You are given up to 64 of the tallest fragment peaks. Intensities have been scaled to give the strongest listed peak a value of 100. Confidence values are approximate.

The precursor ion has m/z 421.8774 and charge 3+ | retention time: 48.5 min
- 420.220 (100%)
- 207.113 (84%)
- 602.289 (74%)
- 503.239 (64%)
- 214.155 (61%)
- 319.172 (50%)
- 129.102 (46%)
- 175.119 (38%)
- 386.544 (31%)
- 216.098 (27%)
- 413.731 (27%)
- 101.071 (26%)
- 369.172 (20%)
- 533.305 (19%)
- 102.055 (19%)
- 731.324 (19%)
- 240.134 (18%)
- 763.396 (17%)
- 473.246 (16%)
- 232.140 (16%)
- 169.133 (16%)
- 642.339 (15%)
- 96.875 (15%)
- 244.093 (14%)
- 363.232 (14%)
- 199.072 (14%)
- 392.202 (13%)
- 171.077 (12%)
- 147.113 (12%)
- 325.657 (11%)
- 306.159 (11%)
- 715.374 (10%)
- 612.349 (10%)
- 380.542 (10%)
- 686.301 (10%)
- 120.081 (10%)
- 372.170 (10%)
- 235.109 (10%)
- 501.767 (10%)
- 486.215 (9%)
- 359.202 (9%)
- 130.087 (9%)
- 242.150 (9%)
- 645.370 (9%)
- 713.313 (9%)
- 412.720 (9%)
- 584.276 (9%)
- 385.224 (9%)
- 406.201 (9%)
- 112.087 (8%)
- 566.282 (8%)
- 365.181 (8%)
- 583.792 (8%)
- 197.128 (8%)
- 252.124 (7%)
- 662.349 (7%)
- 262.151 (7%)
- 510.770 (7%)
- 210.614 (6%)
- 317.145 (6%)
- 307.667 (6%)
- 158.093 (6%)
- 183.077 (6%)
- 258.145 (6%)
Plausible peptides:
1) [Carbamidomethyl]-GEEKTEITGSR (65%)
2) GE[Carbamidomethyl]EKTEITGSR (10%)
The peaks do not settle the modification site.
Precursor neutral mass: 1262.610 Da
Interpreted peaks (top candidate):
175.119: y1+
262.151: y2+
319.172: y3+
420.220: y4+
210.614: y4++
533.305: y5+
662.349: y6+
763.396: y7+
510.770: y9++
244.093: b2+
731.324: b6+
158.093: y1-NH3+
501.767: y9-H2O++
566.282: y10-H2O++
713.313: b6-H2O+
216.098: a2+
102.055: imm. E
112.087: imm. R-NH3

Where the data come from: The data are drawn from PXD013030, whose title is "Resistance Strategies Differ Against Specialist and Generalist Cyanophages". The protease used was trypsin. Instrument used: Q Exactive. Fragmentation used: HCD.